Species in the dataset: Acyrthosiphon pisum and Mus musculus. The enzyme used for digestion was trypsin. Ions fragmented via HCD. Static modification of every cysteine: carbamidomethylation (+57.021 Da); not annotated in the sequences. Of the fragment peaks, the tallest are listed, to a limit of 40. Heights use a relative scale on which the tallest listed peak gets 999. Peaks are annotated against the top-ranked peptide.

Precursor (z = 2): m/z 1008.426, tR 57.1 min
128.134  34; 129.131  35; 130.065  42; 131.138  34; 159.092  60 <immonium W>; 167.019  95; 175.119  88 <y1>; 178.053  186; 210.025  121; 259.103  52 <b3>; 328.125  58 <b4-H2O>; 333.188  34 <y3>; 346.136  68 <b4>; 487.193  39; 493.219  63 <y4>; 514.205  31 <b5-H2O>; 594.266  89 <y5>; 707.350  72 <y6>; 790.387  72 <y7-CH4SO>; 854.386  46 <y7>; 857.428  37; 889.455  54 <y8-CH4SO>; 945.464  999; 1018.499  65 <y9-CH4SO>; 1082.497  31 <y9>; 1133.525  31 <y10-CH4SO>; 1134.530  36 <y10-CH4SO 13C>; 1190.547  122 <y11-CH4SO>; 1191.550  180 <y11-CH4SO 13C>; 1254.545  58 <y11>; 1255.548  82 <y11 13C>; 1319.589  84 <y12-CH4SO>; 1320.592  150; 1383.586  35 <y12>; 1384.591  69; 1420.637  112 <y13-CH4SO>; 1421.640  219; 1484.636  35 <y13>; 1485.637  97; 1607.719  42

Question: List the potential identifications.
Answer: SGNSWTEGDEVM[Oxidation]LTCSAR, 0.99